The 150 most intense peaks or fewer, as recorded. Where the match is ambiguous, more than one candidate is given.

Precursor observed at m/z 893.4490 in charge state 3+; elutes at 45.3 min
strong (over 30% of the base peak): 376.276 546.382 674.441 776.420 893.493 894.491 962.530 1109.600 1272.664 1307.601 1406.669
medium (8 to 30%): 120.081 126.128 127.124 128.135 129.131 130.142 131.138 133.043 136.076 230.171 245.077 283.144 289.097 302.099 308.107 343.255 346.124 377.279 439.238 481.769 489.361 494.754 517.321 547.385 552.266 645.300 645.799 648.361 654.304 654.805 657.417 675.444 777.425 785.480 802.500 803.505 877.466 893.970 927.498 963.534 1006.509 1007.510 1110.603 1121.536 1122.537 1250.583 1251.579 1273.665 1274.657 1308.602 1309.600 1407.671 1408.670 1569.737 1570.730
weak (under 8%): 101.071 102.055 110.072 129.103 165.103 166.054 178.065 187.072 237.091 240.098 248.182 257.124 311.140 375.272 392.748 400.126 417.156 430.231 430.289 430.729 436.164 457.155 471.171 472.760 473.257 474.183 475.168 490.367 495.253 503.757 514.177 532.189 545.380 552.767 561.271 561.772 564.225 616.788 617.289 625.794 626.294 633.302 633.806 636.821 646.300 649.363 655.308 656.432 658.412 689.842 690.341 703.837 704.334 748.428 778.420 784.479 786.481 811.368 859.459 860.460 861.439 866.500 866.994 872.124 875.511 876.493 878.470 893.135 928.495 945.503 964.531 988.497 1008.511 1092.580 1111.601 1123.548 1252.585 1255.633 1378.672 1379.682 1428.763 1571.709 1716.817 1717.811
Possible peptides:
* (tmt)-ISSMQTEDEGVYFC(cam)QQGLK(tmt) (prob. 0.99)
Mods: a TMT 6/10/11-plex tag on the N-terminus, carbamidomethylation on C14 and a TMT 6/10/11-plex tag on K19; Precursor mass error: +4.4 ppm; Explained intensity: 75%; Bonds covered: 18 of 18; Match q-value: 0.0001; Observed mass: 2677.325 Da
Assignments:
376.276 y1
489.361 y2
546.382 y3
674.441 y4
802.500 y5
962.530 y6
481.769 y6^2
1109.600 y7
1272.664 y8
1428.763 y10
343.255 b1
430.289 b2
517.321 b3
648.361 b4
776.420 b5
877.466 b6
1006.509 b7
1121.536 b8
1250.583 b9
1307.601 b10
1406.669 b11
1569.737 b12
1716.817 b13
656.432 y4-H2O
657.417 y4-NH3
785.480 y5-NH3
945.503 y6-NH3
473.257 y6-NH3^2
1092.580 y7-NH3
1255.633 y8-NH3
859.459 b6-H2O
988.497 b7-H2O
748.428 a5
1378.672 a11
187.072 EG internal
245.077 ED internal
257.124 QQ internal
283.144 YF-CO internal
289.097 C(cam)Q internal
302.099 DEG internal
308.107 FC(cam) internal
311.140 YF internal
346.124 TED internal
417.156 C(cam)QQ internal
436.164 FC(cam)Q internal
471.171 YFC(cam) internal
474.183 QTED internal
475.168 TEDE internal
564.225 FC(cam)QQ internal
101.071 imm(Q)
102.055 imm(E)
120.081 imm(F)
133.043 imm(C(cam))
136.076 imm(Y)
230.171 intact tag
126.128 reporter ion
127.124 reporter ion
128.135 reporter ion
129.131 reporter ion
130.142 reporter ion
131.138 reporter ion
377.279 y1 M+1
490.367 y2 M+1
547.385 y3 M+1
649.363 b4 M+1
675.444 y4 M+1
777.425 b5 M+1
786.481 y5-NH3 M+1
803.505 y5 M+1
860.460 b6-H2O M+1
878.470 b6 M+1
963.534 y6 M+1
964.531 y6 M+2
1007.510 b7 M+1
1008.511 b7 M+2
1110.603 y7 M+1
1111.601 y7 M+2
1122.537 b8 M+1
1123.548 b8 M+2
1251.579 b9 M+1
1252.585 b9 M+2
1273.665 y8 M+1
1308.602 b10 M+1
1309.600 b10 M+2
1379.682 a11 M+1
1407.671 b11 M+1
1408.670 b11 M+2
1570.730 b12 M+1
1717.811 b13 M+1

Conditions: Origin (species): Rattus norvegicus. Proteins were proteolysed with trypsin. Tandem mass spectra were obtained on Q Exactive HF by means of HCD fragmentation.